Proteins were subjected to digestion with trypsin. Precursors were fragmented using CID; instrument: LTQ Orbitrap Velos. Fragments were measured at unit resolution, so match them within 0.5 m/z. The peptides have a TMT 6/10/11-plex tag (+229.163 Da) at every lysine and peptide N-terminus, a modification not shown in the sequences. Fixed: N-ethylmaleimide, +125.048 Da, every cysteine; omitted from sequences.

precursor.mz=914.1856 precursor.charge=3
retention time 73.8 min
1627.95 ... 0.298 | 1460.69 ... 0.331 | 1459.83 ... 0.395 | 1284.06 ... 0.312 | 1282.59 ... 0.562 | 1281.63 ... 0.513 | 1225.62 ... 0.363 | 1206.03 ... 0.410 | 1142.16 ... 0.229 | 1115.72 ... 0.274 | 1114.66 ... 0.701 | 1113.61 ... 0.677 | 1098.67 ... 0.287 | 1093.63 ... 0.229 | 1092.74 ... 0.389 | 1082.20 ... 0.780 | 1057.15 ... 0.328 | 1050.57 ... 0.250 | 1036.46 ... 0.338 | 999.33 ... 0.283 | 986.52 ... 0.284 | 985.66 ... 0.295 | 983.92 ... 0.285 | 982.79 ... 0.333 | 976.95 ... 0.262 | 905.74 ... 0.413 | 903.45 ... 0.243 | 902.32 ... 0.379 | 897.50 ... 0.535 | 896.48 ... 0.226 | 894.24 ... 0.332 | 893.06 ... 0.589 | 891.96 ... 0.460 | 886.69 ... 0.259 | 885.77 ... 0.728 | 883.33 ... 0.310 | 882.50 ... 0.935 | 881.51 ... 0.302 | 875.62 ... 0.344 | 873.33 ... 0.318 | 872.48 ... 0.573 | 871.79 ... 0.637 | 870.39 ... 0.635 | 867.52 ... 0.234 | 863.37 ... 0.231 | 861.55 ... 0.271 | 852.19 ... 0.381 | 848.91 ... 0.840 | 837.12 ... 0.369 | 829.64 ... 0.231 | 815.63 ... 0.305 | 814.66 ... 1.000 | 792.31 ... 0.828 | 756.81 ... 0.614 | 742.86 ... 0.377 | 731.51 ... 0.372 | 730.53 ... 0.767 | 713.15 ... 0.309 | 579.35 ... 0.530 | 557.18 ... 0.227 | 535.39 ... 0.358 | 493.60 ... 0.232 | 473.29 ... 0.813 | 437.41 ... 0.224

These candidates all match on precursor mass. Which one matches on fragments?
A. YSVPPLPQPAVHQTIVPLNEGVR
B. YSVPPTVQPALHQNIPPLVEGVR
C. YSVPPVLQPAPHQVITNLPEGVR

Choice C (YSVPPVLQPAPHQVITNLPEGVR).

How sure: 99%
Peak assignments: y5 = 557.18; y11 = 1225.62; y13 = 1459.83; y13++ = 730.53; y15 = 1627.95; y15++ = 814.66; b3 = 579.35; b6 = 872.48; b7 = 985.66; b8 = 1113.61; b10 = 1281.63; b14++ = 871.79; b17++ = 1036.46; b18++ = 1092.74; b20++ = 1206.03; b22++ = 1284.06; y8-H2O = 867.52; b14-H2O++ or b14-NH3++ = 863.37; b6 M+1 = 873.33; y13 M+1 = 1460.69